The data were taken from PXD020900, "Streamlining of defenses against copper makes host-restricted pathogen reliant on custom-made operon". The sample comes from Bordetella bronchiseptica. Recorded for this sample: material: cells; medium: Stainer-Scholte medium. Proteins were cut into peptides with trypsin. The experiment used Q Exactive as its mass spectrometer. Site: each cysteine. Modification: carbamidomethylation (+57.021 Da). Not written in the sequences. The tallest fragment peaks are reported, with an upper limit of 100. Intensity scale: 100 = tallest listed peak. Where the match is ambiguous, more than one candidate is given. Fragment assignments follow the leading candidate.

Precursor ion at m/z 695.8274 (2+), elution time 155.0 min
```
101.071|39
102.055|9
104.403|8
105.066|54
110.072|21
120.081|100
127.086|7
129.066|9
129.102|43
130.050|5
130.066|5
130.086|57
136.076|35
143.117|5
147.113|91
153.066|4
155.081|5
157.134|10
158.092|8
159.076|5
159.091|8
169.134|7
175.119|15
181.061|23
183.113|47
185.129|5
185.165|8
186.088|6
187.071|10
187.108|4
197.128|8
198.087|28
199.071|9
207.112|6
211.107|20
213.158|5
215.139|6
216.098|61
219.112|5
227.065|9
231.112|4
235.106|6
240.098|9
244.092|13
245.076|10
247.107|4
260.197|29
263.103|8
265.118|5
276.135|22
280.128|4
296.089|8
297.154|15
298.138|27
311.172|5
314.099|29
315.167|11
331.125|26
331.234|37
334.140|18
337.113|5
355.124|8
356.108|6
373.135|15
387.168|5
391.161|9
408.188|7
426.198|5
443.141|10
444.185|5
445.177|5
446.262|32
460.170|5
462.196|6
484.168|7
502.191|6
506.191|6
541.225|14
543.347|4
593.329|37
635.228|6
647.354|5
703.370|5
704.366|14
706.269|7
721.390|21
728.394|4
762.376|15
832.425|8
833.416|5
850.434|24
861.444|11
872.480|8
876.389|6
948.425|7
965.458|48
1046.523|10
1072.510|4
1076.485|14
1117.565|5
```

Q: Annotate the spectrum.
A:
101.071 → immonium Q
102.055 → immonium E
120.081 → immonium F
129.102 → y1-H2O
130.086 → y1-NH3
147.113 → y1
157.134 → int AI-CO
159.076 → int DA-CO
183.113 → a2
185.129 → int AI
187.071 → int DA
187.108 → int VS
198.087 → int SQ-H2O
211.107 → b2
216.098 → int SQ
227.065 → int DE-H2O
235.106 → int FD-CO
244.092 → int QD
245.076 → int DE
260.197 → y2
263.103 → int FD
276.135 → int QF
280.128 → b3-H2O
297.154 → int VSQ-H2O
298.138 → b3
315.167 → int VSQ
331.125 → int SQD
331.234 → y3
334.140 → int FDA
355.124 → int QDE-H2O
373.135 → int QDE
391.161 → int QFD
408.188 → b4-H2O
426.198 → b4
446.262 → y4
460.170 → int SQDE
462.196 → int QFDA
541.225 → b5
593.329 → y5
703.370 → y6-H2O
704.366 → y6-NH3
721.390 → y6
832.425 → y7-H2O
850.434 → y7
948.425 → y8-NH3
965.458 → y8
1076.485 → y9-NH3

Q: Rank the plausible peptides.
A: [Gln->pyro-Glu]-QVSQDEQFDAIK [0.99]